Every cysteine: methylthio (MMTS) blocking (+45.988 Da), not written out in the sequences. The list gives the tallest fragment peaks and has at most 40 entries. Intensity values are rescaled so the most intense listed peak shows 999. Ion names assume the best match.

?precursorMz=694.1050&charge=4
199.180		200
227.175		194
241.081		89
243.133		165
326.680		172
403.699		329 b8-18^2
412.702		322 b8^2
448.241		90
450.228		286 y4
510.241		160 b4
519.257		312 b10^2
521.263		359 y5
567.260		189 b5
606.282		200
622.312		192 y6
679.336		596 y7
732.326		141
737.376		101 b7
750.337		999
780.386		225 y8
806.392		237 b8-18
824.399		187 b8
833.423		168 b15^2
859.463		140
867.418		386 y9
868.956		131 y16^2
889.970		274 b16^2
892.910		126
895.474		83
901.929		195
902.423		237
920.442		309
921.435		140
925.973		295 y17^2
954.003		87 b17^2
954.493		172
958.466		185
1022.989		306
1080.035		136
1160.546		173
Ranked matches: {"SRHEGLGSVNLDRPFLQSTGTATSSR": "99%"}
Modifications: none; Theoretical neutral mass: 2772.3903 Da; Mass error: +0.2 ppm; Bond coverage: 14 of 25; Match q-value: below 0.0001; Species: Saccharomyces cerevisiae

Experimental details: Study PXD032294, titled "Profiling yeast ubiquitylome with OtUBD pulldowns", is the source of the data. Taxonomy: Saccharomyces cerevisiae. Conditions of this sample: material: whole cell lysate, affinity pulldown eluate; medium: YPD; time: mid-exponential phase. Enzyme used for proteolysis: trypsin. Spectra from Q Exactive.